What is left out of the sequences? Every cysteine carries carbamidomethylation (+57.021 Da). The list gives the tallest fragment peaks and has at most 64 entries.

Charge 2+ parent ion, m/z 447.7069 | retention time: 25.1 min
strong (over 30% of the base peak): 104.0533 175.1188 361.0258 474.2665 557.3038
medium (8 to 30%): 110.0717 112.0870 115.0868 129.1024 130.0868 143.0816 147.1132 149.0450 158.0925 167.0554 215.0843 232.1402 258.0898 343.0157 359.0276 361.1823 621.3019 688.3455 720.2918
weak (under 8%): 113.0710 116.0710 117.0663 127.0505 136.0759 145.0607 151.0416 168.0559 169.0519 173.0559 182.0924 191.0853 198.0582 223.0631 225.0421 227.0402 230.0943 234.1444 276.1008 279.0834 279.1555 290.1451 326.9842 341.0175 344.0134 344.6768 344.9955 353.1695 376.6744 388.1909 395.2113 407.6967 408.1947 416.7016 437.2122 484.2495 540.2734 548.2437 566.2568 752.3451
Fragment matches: no ion series assigned
Top hit: no confident match
Neutral mass: 893.399 Da

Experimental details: enzyme=trypsin. Mass spectrometer: Q Exactive HF. Fragmentation method: HCD.